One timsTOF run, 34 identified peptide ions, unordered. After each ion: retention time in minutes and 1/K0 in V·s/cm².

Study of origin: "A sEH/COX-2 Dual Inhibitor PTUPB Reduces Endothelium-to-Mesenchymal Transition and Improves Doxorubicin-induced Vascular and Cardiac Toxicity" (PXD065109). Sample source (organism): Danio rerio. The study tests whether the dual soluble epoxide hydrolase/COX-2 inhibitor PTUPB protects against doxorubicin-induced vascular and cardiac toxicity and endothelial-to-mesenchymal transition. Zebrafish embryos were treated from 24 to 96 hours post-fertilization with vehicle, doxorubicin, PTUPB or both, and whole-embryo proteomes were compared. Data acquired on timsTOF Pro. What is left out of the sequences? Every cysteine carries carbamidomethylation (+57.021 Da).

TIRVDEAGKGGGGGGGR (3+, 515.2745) RT 19.2 min; 1/K0 = 0.811
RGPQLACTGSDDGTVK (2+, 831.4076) RT 23.3 min; 1/K0 = 1.031
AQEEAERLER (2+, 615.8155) RT 19.9 min; 1/K0 = 0.909
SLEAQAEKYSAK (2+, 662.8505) RT 25.1 min; 1/K0 = 0.987
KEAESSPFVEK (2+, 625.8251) RT 23.2 min; 1/K0 = 0.893
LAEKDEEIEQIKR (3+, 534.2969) RT 24.8 min; 1/K0 = 0.813
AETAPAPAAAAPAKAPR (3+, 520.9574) RT 23.6 min; 1/K0 = 0.883
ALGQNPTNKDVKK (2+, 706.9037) RT 18.2 min; 1/K0 = 0.969
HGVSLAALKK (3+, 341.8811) RT 25.5 min; 1/K0 = 0.674
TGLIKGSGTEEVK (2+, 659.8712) RT 23.9 min; 1/K0 = 0.947
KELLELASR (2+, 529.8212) RT 32.0 min; 1/K0 = 0.843
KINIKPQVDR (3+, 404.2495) RT 23.5 min; 1/K0 = 0.754
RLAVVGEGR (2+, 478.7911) RT 23.1 min; 1/K0 = 0.829
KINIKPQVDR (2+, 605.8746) RT 23.5 min; 1/K0 = 0.930
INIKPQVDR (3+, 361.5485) RT 25.6 min; 1/K0 = 0.731
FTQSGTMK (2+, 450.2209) RT 19.2 min; 1/K0 = 0.754
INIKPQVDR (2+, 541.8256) RT 25.6 min; 1/K0 = 0.876
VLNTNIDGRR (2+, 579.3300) RT 23.2 min; 1/K0 = 0.875
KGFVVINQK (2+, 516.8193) RT 27.5 min; 1/K0 = 0.846
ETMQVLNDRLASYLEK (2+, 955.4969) RT 66.4 min; 1/K0 = 1.137
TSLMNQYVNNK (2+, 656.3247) RT 30.3 min; 1/K0 = 0.913
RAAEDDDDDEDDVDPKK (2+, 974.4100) RT 18.7 min; 1/K0 = 1.064
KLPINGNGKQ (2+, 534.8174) RT 20.8 min; 1/K0 = 0.822
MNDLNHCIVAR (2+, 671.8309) RT 27.1 min; 1/K0 = 0.942
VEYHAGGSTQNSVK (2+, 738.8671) RT 19.4 min; 1/K0 = 0.957
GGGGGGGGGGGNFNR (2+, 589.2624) RT 16.3 min; 1/K0 = 0.821
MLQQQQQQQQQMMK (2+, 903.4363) RT 24.9 min; 1/K0 = 1.050
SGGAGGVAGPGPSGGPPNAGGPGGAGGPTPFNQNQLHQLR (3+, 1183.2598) RT 61.7 min; 1/K0 = 1.027
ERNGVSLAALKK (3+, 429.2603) RT 26.5 min; 1/K0 = 0.734
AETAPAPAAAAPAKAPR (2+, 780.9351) RT 23.6 min; 1/K0 = 1.006
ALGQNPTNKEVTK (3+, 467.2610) RT 20.4 min; 1/K0 = 0.709
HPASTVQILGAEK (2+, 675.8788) RT 29.1 min; 1/K0 = 0.928
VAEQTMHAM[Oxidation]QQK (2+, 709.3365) RT 17.8 min; 1/K0 = 0.980
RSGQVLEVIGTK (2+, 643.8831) RT 31.7 min; 1/K0 = 0.918